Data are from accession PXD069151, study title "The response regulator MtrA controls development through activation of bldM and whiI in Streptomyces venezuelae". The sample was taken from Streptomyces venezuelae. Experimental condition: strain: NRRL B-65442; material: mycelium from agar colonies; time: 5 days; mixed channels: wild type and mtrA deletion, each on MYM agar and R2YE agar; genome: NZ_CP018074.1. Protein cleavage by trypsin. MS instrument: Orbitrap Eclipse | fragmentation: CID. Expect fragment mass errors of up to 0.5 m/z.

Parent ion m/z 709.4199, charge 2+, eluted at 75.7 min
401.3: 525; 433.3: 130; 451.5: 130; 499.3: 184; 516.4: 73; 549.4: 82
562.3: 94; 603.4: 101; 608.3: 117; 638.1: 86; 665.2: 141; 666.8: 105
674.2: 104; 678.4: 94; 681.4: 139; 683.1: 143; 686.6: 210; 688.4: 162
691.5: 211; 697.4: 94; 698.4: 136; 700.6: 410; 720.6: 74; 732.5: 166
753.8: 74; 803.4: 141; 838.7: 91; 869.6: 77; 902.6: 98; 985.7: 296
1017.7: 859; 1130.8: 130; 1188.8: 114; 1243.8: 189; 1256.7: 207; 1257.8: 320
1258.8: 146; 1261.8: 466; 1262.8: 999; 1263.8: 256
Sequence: (+304.21)-QGLEAVDILR, 0.50; else (+304.21)-QGLEAVDIIR, 0.50
Neutral mass: 1416.825 Da
Ion assignments for the leading candidate: 1017.7 = b7, 401.3 = y3, 700.6 = parent-H2O(2+), 985.7 = y9, 686.6 = y6, 1243.8 = b9, 732.5 = b4, 803.4 = b5, 1130.8 = b8, 433.3 = b1, 603.4 = b3, 902.6 = b6, 516.4 = y4